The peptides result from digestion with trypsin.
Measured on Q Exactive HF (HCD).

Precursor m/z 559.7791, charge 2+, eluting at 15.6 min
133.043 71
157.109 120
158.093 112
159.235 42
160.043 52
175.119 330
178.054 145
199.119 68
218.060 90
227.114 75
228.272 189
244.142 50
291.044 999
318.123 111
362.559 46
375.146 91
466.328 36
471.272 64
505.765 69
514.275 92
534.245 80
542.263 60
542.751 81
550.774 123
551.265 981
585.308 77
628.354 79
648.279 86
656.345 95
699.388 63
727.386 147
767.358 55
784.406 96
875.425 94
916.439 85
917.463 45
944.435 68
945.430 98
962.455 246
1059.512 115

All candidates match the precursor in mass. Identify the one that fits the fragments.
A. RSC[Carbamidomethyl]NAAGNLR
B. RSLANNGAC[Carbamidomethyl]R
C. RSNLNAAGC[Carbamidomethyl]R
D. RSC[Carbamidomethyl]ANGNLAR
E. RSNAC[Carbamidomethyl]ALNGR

RSNLNAAGC[Carbamidomethyl]R, listed as C. Matched fragment ions of the b and y series: 5 for A, 7 for B, 12 for C, 5 for D and 5 for E.

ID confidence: firm
Fragment annotation:
175.119 y1
534.245 y5
648.279 y6
875.425 y8
962.455 y9
244.142 b2
471.272 b4
585.308 b5
656.345 b6
727.386 b7
784.406 b8
944.435 b9
157.109 y1-H2O
158.093 y1-NH3
318.123 y2-NH3
375.146 y3-NH3
945.430 y9-NH3
227.114 b2-NH3
628.354 a6
699.388 a7
916.439 a9
550.774 p-H2O++
551.265 p-NH3++
218.060 internal GC[Carbamidomethyl]
133.043 immonium C(cam)